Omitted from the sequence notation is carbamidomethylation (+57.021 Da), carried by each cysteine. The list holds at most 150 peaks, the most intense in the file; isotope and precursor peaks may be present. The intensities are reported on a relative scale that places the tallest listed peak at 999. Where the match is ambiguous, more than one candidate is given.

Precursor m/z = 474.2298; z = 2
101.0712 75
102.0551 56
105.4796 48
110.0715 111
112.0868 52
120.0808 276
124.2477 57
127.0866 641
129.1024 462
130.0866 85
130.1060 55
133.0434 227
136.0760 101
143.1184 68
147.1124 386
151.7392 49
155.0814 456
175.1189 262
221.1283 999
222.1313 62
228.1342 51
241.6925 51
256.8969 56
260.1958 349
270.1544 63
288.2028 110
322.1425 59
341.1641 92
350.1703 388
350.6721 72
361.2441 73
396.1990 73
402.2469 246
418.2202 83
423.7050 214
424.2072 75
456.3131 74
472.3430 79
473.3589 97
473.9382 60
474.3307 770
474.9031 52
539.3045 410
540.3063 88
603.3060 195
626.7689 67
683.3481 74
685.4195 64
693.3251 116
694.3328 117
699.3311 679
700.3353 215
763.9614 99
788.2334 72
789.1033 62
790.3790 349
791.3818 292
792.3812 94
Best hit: TFCHNLR, probability 0.99
Elemental formula: C40H62N14O11S | Intensity explained: 43% | Bonds covered: 6 of 6 | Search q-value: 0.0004 | Protein's organism: Mus musculus | Order not shown by the fragments: none
Peak annotations: 110.0715 immonium H, 112.0868 immonium R-NH3, 120.0808 immonium F, 133.0434 immonium C(cam), 175.1189 y1, 221.1283 a2, 222.1313 a2 13C, 228.1342 int(NL), 270.1544 y4++, 288.2028 y2, 350.1703 y5++, 350.6721 y5++ 13C, 402.2469 y3, 423.7050 y6++, 424.2072 y6++ 13C, 539.3045 y4, 540.3063 y4 13C, 699.3311 y5, 700.3353 y5 13C

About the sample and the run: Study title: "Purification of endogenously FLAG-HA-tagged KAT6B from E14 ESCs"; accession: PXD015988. The sample material stems from Mus musculus. Sample conditions: strain: E14 embryonic stem cells; material: nuclear extract; genotype: endogenous N-terminal FLAG-HA-tagged Kat6b; treatment: FLAG affinity purification, bait KAT6B; extract: anti-FLAG pull-down eluate, in-gel trypsin digest. Peptides were generated by digestion with trypsin. Mass spectrometer: Orbitrap Fusion Lumos. Fragmentation method: HCD.